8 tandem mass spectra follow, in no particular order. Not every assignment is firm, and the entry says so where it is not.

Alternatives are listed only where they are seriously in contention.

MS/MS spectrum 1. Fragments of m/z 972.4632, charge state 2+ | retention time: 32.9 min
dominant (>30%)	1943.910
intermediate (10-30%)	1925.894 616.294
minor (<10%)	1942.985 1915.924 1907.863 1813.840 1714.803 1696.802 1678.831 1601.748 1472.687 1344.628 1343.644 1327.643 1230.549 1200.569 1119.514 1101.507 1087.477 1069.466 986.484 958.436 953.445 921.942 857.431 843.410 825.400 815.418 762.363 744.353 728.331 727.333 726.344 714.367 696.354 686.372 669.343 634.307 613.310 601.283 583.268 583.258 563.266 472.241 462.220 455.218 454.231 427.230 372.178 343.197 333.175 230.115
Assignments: 230.115 = b2; 333.175 = y3; 343.197 = b3; 372.178 = LEE internal; 454.231 = b4-H2O; 455.218 = b4-NH3; 462.220 = y4; 472.241 = b4; 583.268 = b5-H2O; 601.283 = b5; 616.294 = y6; 686.372 = a6; 696.354 = b6-H2O; 714.367 = b6; 726.344 = y7-H2O; 727.333 = y7-NH3; 728.331 = y13-NH3^2+; 744.353 = y7; 815.418 = a7; 825.400 = b7-H2O; 843.410 = b7; 857.431 = y8; 921.942 = y16^2+; 958.436 = b8; 986.484 = y9; 1069.466 = b9-H2O; 1087.477 = b9; 1101.507 = y10; 1200.569 = b10; 1230.549 = y11; 1343.644 = y12; 1472.687 = y13; 1696.802 = y15-H2O; 1714.803 = y15; 1943.910 = precursor
Best match: TQLEELEDELQAT(-h2o)EDAK
Confidence: 0.65
Runners-up: another sequence or form [0.35]

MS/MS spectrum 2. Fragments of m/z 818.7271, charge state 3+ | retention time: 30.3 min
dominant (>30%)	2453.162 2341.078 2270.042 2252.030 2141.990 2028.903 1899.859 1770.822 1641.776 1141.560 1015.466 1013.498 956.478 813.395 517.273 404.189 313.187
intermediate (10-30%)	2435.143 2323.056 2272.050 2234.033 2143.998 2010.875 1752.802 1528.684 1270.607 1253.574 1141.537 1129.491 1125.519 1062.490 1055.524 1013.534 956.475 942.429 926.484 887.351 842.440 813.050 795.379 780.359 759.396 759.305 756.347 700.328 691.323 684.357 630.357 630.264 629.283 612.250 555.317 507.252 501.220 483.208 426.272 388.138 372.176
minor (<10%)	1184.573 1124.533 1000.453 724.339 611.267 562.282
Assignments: 313.187 = b3; 372.176 = LEE internal; 388.138 = EEE internal; 404.189 = y3; 426.272 = b4; 501.220 = LEEE internal; 507.252 = y9^2+; 517.273 = y4; 555.317 = b5; 562.282 = y10-H2O^2+; 630.357 = y5; 684.357 = b6; 691.323 = y12-H2O^2+; 700.328 = y12^2+; 759.396 = y6; 795.379 = b7-H2O; 813.050 = precursor-NH3^3+; 813.395 = b7; 842.440 = y7; 926.484 = b8; 956.478 = y8; 1013.498 = y9; 1055.524 = b9; 1062.490 = y18-H2O^2+; 1124.533 = y10-NH3; 1141.560 = y10; 1184.573 = b10; 1253.574 = y11-NH3; 1270.607 = y11; 1528.684 = y13; 1641.776 = y14; 1752.802 = y15-H2O; 1770.822 = y15; 1899.859 = y16; 2010.875 = y17-H2O; 2028.903 = y17; 2141.990 = y18; 2252.030 = y19-H2O; 2270.042 = y19; 2323.056 = y20-H2O; 2341.078 = y20
Best match: IAQLEEELEEEQGNT(-h2o)ELINDR
Confidence: 0.90
Runners-up: nothing close
Modifications: dehydration on T15; Error: +1.5 ppm

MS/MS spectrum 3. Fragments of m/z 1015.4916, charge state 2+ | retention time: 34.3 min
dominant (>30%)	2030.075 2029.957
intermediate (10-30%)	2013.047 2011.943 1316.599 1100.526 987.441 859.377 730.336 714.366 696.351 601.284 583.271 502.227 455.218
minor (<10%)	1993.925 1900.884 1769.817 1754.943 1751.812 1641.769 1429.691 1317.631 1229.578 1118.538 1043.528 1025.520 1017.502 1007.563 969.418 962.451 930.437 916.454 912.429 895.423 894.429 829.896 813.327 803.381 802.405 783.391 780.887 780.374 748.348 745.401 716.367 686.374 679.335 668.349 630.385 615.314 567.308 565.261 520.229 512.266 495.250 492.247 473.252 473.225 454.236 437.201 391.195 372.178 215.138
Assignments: nothing assigned
Best match: not identified

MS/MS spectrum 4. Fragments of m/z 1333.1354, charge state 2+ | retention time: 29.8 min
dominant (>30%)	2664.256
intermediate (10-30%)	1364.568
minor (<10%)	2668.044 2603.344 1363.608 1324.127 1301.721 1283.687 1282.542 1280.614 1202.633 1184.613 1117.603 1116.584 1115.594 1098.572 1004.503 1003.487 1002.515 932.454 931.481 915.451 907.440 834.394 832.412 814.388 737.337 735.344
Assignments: 814.388 = b8-H2O; 832.412 = b8; 931.481 = b9; 1002.515 = b10; 1098.572 = b11-NH3; 1115.594 = b11; 1184.613 = b12-H2O; 1202.633 = b12; 1283.687 = b13-H2O; 1324.127 = precursor-H2O^2+; 1364.568 = y12
Best match: VSTTENSLVALSVPAEDDTC(cam)N(deam)SQVK
Confidence: 0.30
Runners-up: VSTTENSLVALSVPAEDDTC(cam)NSQVK picked at isotope +1 [0.20]; another sequence or form [0.50]
The extra dalton could be deamidation or an isotope peak.

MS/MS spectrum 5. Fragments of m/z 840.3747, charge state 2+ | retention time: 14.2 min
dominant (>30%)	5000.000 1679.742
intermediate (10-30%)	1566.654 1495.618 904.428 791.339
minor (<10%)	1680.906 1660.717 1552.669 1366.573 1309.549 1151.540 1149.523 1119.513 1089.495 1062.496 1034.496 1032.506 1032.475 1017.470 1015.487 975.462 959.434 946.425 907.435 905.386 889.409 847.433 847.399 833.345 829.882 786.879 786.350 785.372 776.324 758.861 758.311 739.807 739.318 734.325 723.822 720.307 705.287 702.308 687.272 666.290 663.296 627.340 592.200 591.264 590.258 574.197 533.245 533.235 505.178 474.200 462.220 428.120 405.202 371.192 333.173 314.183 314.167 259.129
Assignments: 314.167 = b3; 333.173 = y2; 462.220 = y3; 474.200 = b4; 574.197 = EEEE(cam) internal; 591.264 = y4; 702.308 = y5-H2O; 720.307 = y5; 739.318 = y12-H2O^2+; 739.807 = y12-NH3^2+; 758.311 = b7-H2O; 776.324 = b7; 791.339 = y6; 889.409 = b8; 904.428 = y7; 1032.475 = y8; 1089.495 = b10; 1119.513 = y9; 1366.573 = y11; 1495.618 = y12; 1566.654 = y13; 1679.742 = precursor
Best match: IAEC(cam)SSQLAEEEE(cam)K
Confidence: 0.55
Runners-up: IAEC(cam)SSQLAEEE(cam)EK [0.10]; IAEC(cam)SSQLAEEEEK(cam) [0.10]; another sequence or form [0.25]
Localization is not certain.

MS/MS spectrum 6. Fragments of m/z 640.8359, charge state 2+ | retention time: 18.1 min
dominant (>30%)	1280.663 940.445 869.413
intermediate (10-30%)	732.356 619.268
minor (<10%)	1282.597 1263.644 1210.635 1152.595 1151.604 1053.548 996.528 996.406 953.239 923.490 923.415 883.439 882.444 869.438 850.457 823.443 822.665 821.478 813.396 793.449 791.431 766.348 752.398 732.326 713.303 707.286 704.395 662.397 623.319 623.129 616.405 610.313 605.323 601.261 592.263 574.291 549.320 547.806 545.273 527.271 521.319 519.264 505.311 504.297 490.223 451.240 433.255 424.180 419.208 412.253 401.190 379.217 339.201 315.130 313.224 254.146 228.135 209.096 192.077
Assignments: 228.135 = b3; 412.253 = b5; 490.223 = y3; 521.319 = a6; 527.271 = y8^2+; 549.320 = b6; 601.261 = y4-H2O; 605.323 = y10^2+; 619.268 = y4; 662.397 = b7; 732.356 = y5; 791.431 = b8; 869.413 = y6; 923.415 = y7-NH3; 940.445 = y7; 1053.548 = y8; 1152.595 = y9; 1280.663 = precursor
Best match: AGVLAHLEE(cam)ER
Confidence: 0.35
Runners-up: AGVLAHLEEE(cam)R [0.35]; another sequence or form [0.30]
Localization is not certain.

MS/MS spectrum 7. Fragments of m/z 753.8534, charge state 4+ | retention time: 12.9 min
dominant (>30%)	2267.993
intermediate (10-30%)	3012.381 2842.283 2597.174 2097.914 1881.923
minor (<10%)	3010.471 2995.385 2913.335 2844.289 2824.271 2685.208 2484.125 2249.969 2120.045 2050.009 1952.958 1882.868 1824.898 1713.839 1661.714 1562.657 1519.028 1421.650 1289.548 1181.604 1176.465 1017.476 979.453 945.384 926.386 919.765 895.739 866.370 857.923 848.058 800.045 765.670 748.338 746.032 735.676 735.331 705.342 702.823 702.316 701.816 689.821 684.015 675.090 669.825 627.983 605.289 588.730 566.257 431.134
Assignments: 627.983 = y16^3+; 669.825 = y11-NH3^2+; 684.015 = y18^3+; 702.316 = b22^3+; 746.032 = y20^3+; 945.384 = b11-H2O; 1421.650 = y27^2+; 1713.839 = y14; 1881.923 = y16; 1952.958 = y17; 2050.009 = y18; 2597.174 = y24; 2824.271 = y27-H2O; 2842.283 = y27; 2913.335 = y28; 3012.381 = precursor
Best match: VASASGGSC(cam)DAPAPAPFNHRPGSH(cam)LDSHR
Confidence: 0.10
Runners-up: VASASGGSC(cam)DAPAPAPFNHRPGSHLDSH(cam)R [0.10]; VASASGGSC(cam)DAPAPAPFNH(cam)RPGSHLDSHR [0.10]; another sequence or form [0.70]
Localization is not certain.

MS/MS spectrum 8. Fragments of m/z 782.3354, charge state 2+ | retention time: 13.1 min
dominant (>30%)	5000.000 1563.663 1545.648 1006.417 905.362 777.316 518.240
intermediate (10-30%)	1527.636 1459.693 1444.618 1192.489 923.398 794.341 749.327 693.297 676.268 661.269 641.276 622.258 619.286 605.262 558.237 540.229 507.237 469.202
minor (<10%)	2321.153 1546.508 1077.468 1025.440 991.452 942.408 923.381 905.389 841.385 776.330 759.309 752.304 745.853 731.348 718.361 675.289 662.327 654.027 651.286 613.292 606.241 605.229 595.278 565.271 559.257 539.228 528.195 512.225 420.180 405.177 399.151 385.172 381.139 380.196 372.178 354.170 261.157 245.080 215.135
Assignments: 215.135 = a2; 354.170 = b3-H2O; 372.178 = b3; 385.172 = AT(-h2o)ET internal; 399.151 = EDAT(-h2o) internal; 507.237 = y4; 539.228 = y10^2+; 540.229 = b5-H2O; 558.237 = b5; 605.229 = y5-NH3; 622.258 = y5; 641.276 = b6; 661.269 = y12^2+; 675.289 = y6-H2O; 676.268 = y6-NH3; 693.297 = y6; 752.304 = b7-H2O; 776.330 = y7-H2O; 777.316 = y7-NH3; 794.341 = y7; 905.389 = y8-H2O; 923.381 = y8; 942.408 = b9; 1006.417 = y9; 1077.468 = y10; 1192.489 = y11; 1563.663 = precursor
Best match: ELEDAT(-h2o)ETADAM(ox)NR
Confidence: 0.80
Runners-up: ELEDATE(-h2o)TADAM(ox)NR [0.10]
Localization is not certain.

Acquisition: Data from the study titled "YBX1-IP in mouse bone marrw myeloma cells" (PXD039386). The sample originates from Mus musculus. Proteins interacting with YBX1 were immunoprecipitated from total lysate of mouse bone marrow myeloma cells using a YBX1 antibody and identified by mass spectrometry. Sample details: material: bone marrow myeloma cells; treatment: immunoprecipitation with anti-YBX1 antibody; extract: YBX1 immunoprecipitate, in-gel trypsin digest. The proteins underwent trypsin digestion. Spectra were recorded on Q Exactive HF using CID fragmentation.